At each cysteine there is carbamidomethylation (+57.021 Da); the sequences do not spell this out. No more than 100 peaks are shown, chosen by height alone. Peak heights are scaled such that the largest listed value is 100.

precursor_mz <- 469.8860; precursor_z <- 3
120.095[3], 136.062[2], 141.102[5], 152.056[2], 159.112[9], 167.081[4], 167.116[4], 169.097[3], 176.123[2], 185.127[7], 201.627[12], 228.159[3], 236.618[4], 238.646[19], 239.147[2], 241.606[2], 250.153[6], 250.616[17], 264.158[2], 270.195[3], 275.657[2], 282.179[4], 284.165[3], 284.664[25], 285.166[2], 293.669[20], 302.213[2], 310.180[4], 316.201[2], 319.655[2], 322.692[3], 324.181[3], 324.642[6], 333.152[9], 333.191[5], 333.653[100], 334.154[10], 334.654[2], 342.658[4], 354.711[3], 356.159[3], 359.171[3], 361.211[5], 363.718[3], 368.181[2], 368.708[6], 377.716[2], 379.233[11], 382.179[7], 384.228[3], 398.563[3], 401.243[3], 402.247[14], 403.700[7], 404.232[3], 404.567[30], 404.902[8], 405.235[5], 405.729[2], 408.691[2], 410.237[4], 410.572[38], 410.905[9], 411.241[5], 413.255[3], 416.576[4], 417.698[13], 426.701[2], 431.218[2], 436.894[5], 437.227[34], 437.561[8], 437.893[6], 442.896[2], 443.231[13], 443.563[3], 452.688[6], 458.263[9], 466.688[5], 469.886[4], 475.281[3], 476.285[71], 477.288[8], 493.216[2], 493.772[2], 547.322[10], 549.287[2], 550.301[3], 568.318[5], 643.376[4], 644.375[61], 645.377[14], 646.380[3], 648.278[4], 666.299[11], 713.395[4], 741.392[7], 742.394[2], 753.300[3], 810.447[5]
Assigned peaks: 185.127 (y1 +R(+10)), 282.179 (y2 +P), 379.233 (y3 +P), 476.285 (y4 +P), 238.646 (y4(2+)), 547.322 (y5 +A), 644.375 (y6 +P), 322.692 (y6(2+)), 167.116 (b2(2+) +R(+10)R(+10)), 250.616 (b3(2+) +S(ph)), 466.688 (b7(2+)), 713.395 (y7-H3PO4), 810.447 (y8-H3PO4), 405.729 (y8-H3PO4(2+)), 316.201 (b2-NH3), 402.247 (b3-H3PO4), 201.627 (b3-H3PO4(2+)), 250.153 (b4-H3PO4(2+)), 666.299 (b5-H3PO4), 333.653 (b5-H3PO4(2+)), 382.179 (b6-H3PO4(2+)), 417.698 (b7-H3PO4(2+)), 437.227 (p-H3PO4(3+)), 469.886 (p(3+)), 141.102 (internal-PA-CO), 169.097 (internal-PA), 239.147 (y4(2+) isotope), 334.154 (b5-H3PO4(2+) isotope), 334.654 (b5-H3PO4(2+) 2nd isotope), 437.561 (p-H3PO4(3+) isotope), 437.893 (p-H3PO4(3+) 2nd isotope), 477.288 (y4 isotope), 645.377 (y6 isotope), 646.380 (y6 2nd isotope)
Interpretation: R(+10)R(+10)S(ph)PS(ph)PAPPPR(+10) 0.99
Modifications: a heavy SILAC label on R1, a heavy SILAC label on R2, phosphorylation on S3, phosphorylation on S5 and a heavy SILAC label on R11
Elemental formula: C34[13C]18H90N8[15N]12O20P2
Monoisotopic mass: 1406.6364 Da
Error: -0.1 ppm
Matched intensity: 58%
Backbone bonds with an ion: 8 of 10
Protein's organism: Homo sapiens
Observed mass: 1406.636 Da

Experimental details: Taxon: Homo sapiens. Tandem mass spectra were obtained on Orbitrap Fusion.